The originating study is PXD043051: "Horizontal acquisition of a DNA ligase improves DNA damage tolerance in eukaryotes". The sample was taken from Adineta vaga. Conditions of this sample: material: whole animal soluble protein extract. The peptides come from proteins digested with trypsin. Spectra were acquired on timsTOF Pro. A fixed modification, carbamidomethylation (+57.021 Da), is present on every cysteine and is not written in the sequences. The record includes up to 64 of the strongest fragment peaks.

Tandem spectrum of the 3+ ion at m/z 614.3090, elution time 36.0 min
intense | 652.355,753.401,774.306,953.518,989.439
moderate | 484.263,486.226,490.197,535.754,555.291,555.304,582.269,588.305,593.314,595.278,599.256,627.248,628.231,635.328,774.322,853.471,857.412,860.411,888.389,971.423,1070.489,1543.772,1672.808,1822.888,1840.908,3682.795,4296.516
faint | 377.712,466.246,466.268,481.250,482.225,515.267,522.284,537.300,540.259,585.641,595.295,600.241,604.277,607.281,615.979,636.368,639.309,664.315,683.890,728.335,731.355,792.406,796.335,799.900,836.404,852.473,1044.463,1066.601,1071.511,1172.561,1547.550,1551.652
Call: [Gln->pyro-Glu]-QTDYHFITVTPATHAR (prob. 99%)
Chemical formula: C83H121N23O25 | Precursor mass error: +8.0 ppm | Share of listed intensity explained: 51% | Backbone bonds with an ion: 8 of 15 | Neutral mass: 1839.905 Da
Fragment matches: y4 = 484.263; y5 = 555.304; y6 = 652.355; y7 = 753.401; y8 = 852.473; y9 = 953.518; y10 = 1066.601; b5 = 628.231; b7 = 888.389; b8 = 989.439; b10^2 = 595.278; y6-NH3 = 635.328; b8-H2O = 971.423; b9-H2O = 1070.489; b9-H2O^2 = 535.754; a5 = 600.241; parent = 1840.908; y8 13C = 853.471